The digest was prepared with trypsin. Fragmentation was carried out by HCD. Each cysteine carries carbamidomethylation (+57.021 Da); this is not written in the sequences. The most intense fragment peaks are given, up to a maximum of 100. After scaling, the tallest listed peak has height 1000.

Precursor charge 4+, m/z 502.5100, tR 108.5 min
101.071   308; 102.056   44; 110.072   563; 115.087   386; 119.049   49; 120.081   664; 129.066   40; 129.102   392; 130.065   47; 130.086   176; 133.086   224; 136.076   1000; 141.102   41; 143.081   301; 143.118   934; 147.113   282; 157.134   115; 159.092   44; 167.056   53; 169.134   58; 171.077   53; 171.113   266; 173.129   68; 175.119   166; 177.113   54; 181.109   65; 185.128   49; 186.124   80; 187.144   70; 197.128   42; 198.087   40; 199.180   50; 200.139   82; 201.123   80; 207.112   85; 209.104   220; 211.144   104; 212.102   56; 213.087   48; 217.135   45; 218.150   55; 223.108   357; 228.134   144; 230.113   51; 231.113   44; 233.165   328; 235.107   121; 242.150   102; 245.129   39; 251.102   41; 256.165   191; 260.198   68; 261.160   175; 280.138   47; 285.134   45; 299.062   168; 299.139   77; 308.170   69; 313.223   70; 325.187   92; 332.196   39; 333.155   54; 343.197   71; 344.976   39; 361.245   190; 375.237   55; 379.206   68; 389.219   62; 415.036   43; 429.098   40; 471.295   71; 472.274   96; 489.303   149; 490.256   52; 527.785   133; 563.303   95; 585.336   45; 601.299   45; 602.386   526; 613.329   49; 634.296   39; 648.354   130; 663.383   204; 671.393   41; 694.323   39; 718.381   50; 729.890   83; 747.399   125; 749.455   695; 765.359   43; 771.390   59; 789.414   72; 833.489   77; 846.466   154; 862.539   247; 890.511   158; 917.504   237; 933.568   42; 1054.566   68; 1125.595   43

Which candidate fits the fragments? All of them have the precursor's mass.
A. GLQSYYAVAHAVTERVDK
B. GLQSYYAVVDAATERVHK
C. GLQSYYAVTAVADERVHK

Which one? A, GLQSYYAVAHAVTERVDK.

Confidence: 90%
Fragment annotation:
147.113 y1+
181.109 y3++
747.399 y6+
846.466 y7+
917.504 y8+
1054.566 y9+
527.785 y9++
1125.595 y10+
563.303 y10++
648.354 y12++
729.890 y13++
171.113 b2+
129.102 y1-H2O+
130.086 y1-NH3+
343.197 y3-H2O+
694.323 b6-H2O+
765.359 b7-H2O+
143.118 a2+
242.150 int. AVA
280.138 int. AHA
308.170 int. VAH
379.206 int. AVAH
101.071 immonium Q
102.056 immonium E
110.072 immonium H
136.076 immonium Y